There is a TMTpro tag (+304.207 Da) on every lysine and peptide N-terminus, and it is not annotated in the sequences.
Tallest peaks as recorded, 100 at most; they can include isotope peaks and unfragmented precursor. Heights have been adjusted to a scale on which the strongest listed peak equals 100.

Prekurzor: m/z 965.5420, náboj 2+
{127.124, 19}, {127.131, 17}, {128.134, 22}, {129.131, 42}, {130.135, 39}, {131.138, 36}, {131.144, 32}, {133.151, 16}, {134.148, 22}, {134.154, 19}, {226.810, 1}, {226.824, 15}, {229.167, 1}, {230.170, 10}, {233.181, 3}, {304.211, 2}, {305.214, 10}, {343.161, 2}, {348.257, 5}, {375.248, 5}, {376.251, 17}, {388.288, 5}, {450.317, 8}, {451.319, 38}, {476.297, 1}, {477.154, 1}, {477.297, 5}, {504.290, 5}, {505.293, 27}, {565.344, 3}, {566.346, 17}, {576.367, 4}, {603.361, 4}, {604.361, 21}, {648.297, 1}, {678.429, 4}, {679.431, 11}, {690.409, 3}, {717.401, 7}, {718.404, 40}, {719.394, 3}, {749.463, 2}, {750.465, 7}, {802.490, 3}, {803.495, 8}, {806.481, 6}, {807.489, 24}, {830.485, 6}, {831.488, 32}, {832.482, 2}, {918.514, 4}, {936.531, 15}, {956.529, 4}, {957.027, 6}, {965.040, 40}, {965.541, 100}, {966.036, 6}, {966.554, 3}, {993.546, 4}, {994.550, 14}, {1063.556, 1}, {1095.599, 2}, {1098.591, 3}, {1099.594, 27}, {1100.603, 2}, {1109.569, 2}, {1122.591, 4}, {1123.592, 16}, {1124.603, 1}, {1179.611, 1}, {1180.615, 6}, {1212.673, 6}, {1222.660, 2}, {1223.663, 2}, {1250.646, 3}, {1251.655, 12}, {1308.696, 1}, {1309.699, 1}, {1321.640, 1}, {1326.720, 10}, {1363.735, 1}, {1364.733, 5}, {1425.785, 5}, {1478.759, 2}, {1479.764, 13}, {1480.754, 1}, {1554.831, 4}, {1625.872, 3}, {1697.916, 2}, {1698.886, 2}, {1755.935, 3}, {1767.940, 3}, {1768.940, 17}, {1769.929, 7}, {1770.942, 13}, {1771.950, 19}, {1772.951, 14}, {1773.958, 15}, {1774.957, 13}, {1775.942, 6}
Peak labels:
m/z 451.319: y1 +K
m/z 566.346: y2 +D
m/z 679.431: y3 +L
m/z 750.465: y4 +A
m/z 807.489: y5 +G
m/z 936.531: y6 +E
m/z 1099.594: y7 +Y
m/z 1212.673: y8 +I
m/z 1326.720: y9 +N
m/z 1425.785: y10 +V
m/z 1554.831: y11 +E
m/z 376.251: b1 +A
m/z 505.293: b2 +E
m/z 604.361: b3 +V
m/z 718.404: b4 +N
m/z 831.488: b5 +I
m/z 994.550: b6 +Y
m/z 1123.592: b7 +E
m/z 1180.615: b8 +G
m/z 1251.655: b9 +A
m/z 1364.733: b10 +L
m/z 1479.764: b11 +D
m/z 918.514: y6-H2O
m/z 1309.699: y9-NH3
m/z 348.257: a1
m/z 477.297: a2
m/z 576.367: a3
m/z 690.409: a4
m/z 803.495: a5
m/z 966.554: a6
m/z 1095.599: a7
m/z 1223.663: a9
m/z 956.529: precursor-H2O^2+
m/z 957.027: precursor-NH3^2+
m/z 965.541: precursor^2+
m/z 343.161: int. EVN
m/z 305.214: intact tag
m/z 127.124: reporter ion
m/z 127.131: reporter ion
m/z 128.134: reporter ion
m/z 129.131: reporter ion
m/z 130.135: reporter ion
m/z 131.138: reporter ion
m/z 131.144: reporter ion
m/z 133.151: reporter ion
m/z 134.148: reporter ion
m/z 134.154: reporter ion
m/z 966.036: precursor^2+ isotope
m/z 1100.603: y7 isotope
m/z 1124.603: b7 isotope
m/z 1480.754: b11 isotope
Rank 1: AEVNIYEGALDK
How sure: high
Elemental formula: C74[13C]14H142N16[15N]4O27
Calculated mass: 1929.0704 Da
Protein match: Citrate synthase (citZ, Q6MQB4)
Protein positions: 2-13
Organism: Bdellovibrio bacteriovorus

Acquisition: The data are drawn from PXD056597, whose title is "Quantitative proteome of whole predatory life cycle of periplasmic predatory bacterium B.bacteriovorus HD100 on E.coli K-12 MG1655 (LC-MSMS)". The analysed material came from Bdellovibrio bacteriovorus HD100. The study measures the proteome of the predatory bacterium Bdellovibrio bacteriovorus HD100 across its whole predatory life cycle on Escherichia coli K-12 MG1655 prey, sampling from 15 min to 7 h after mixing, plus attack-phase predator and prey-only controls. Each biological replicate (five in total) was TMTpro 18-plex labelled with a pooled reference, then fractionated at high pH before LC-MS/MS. Protease used: trypsin. Which instrument? Orbitrap Fusion Lumos.